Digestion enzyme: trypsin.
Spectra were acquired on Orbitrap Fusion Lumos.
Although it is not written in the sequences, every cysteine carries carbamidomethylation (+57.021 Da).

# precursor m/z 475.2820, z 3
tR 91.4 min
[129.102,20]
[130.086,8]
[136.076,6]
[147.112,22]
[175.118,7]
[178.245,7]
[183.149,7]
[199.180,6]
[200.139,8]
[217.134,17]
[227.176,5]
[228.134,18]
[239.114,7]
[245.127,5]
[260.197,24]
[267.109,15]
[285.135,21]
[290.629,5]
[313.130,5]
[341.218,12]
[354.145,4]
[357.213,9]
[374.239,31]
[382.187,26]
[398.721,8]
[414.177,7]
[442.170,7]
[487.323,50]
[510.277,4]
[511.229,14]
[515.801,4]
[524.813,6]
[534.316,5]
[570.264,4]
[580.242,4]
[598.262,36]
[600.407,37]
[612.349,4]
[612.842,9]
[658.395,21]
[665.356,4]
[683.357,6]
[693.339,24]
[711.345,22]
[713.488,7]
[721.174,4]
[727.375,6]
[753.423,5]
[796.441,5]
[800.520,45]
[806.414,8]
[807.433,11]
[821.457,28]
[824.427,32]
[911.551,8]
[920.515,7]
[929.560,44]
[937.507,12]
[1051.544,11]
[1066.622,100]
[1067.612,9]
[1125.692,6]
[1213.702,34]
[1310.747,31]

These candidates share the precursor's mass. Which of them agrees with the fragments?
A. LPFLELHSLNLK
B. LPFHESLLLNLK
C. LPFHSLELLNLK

Pick B, LPFHESLLLNLK. Matched fragment ions of the b and y series: 8 for A, 14 for B and 11 for C.

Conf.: 99%
Ion assignments: 1066.622 -> y9, 487.323 -> y4, 800.520 -> y7, 929.560 -> y8, 600.407 -> y5, 598.262 -> internal PFHES, 1213.702 -> y10, 824.427 -> b7, 1310.747 -> y11, 374.239 -> y3, 382.187 -> internal PFH, 693.339 -> b6-H2O, 260.197 -> y2, 711.345 -> b6, 147.112 -> y1, 285.135 -> internal FH, 129.102 -> y1-H2O, 228.134 -> internal LN, 217.134 -> internal PF-CO, 267.109 -> internal HE, 511.229 -> internal PFHE, 341.218 -> internal LLN, 937.507 -> b8, 357.213 -> y3-NH3, 130.086 -> y1-NH3, 911.551 -> y8-H2O, 200.139 -> internal LN-CO, 806.414 -> b7-H2O, 713.488 -> y6, 183.149 -> a2, 414.177 -> internal FHE, 239.114 -> internal HE-CO, 524.813 -> y9-H2O²⁺, 199.180 -> internal LL-CO, 245.127 -> internal PF, 227.176 -> internal LL